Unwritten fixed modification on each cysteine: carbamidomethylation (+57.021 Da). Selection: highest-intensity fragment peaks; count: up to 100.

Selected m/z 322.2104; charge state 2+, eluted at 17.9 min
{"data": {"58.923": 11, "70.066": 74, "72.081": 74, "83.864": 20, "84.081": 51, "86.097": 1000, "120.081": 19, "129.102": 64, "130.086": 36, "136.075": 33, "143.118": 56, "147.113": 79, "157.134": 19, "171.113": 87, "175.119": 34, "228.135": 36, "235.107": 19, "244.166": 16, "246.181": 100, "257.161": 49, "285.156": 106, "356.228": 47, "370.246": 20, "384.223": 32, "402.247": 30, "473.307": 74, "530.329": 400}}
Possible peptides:
1) LGGGIVK, probability 99%
PTMs: none | Molecular formula: C29H54N8O8 | Calculated monoisotopic mass: 642.4065 Da | Mass error: -0.3 ppm | Intensity explained: 86% | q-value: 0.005 | Source protein: Luciferin 4-monooxygenase (PSYICH_LOCUS7509, A0A9P0CUF8) | Position in protein: 61-67 | Taxon: Psylliodes chrysocephalus | Neutral mass: 642.406 Da
Ion assignments:
147.113: y1
246.181: y2
473.307: y5
530.329: y6
171.113: b2
228.135: b3
285.156: b4
129.102: y1-H2O
130.086: y1-NH3
143.118: a2
257.161: a4
72.081: Imm-V
84.081: Imm-K-NH3
86.097: Imm-L/I

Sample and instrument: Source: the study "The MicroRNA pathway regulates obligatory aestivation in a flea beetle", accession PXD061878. The biological source of the sample is Psylliodes chrysocephalus. Sample details: material: whole body, adult females (pool of 4). Protease for the digest: trypsin. The peptide ions were fragmented by HCD; the mass spectrometer was Q Exactive.